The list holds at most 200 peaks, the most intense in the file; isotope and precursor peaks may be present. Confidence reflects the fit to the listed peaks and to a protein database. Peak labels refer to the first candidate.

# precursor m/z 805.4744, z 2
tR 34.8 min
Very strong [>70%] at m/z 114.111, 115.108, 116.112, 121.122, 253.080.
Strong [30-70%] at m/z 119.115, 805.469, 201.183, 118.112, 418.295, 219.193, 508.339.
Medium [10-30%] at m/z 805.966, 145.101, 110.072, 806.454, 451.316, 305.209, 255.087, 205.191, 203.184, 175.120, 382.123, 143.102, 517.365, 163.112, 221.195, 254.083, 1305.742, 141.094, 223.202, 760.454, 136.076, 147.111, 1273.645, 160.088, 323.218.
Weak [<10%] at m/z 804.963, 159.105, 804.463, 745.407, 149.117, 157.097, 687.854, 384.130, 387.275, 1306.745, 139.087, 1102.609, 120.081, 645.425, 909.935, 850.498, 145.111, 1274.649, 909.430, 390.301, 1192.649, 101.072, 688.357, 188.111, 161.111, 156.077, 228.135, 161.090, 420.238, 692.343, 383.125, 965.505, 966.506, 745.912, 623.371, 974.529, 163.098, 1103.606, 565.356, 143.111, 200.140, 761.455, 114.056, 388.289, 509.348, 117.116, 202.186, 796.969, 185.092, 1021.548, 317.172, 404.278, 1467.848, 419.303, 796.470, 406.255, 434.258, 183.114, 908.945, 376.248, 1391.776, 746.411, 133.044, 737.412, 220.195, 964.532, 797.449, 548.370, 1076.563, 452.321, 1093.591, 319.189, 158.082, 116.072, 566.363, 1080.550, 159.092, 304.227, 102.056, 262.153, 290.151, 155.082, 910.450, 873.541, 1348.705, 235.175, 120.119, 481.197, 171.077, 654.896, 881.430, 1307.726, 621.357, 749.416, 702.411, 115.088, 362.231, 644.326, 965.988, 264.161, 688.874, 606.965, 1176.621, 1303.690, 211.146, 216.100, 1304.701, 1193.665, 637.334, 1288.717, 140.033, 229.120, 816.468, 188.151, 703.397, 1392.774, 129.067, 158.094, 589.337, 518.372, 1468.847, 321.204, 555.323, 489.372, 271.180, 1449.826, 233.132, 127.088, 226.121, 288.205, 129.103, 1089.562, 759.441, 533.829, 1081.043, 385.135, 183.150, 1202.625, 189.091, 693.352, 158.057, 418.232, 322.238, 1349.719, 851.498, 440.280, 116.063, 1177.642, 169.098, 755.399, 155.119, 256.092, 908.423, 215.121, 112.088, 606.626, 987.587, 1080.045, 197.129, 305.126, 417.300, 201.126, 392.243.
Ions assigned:
| m/z | ion |
|---|---|
| 451.316 | y1 +K(+304.21) |
| 508.339 | y2 +G |
| 623.371 | y3 +D |
| 737.412 | y4 +N |
| 850.498 | y5 +L |
| 965.505 | y6 +D |
| 1093.591 | y7 +Q |
| 1192.649 | y8 +V |
| 418.295 | b1 +(+304.21)-L |
| 517.365 | b2 +V |
| 645.425 | b3 +Q |
| 760.454 | b4 +D |
| 873.541 | b5 +L |
| 987.587 | b6 +N |
| 1102.609 | b7 +D |
| 1076.563 | y7-NH3 |
| 390.301 | a1 |
| 489.372 | a2 |
| 796.470 | prec-H2O++ |
| 796.969 | prec-NH3++ |
| 805.469 | prec++ |
| 101.072 | immonium Q |
| 114.111 | reporter ion |
| 115.108 | reporter ion |
| 116.112 | reporter ion |
| 117.116 | reporter ion |
| 118.112 | reporter ion |
| 119.115 | reporter ion |
| 120.119 | reporter ion |
| 121.122 | reporter ion |
| 452.321 | y1 isotope |
| 518.372 | b2 isotope |
| 761.455 | b4 isotope |
| 805.966 | prec++ isotope |
| 851.498 | y5 isotope |
| 966.506 | y6 isotope |
| 1103.606 | b7 isotope |
Peptide: (+304.21)-LVQDLNDGK(+304.21), probability 99%
Calculated mass: 1608.9296 Da
Precursor mass error: +2.9 ppm
Explained intensity: 43%
Bonds covered: 8 of 8
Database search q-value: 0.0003
Measured neutral mass: 1608.934 Da
Stretches of unproven order: none

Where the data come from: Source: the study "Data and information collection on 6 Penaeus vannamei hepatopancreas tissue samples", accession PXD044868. Species of origin: Penaeus vannamei. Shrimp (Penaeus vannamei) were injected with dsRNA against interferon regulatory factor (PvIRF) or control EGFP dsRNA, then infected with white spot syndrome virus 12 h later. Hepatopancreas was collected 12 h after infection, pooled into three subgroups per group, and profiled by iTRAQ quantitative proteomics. Recorded for this sample: material: hepatopancreas; treatment: white spot syndrome virus infection; time: 12 h post infection. Enzyme used for proteolysis: trypsin. The data come from Q Exactive HF.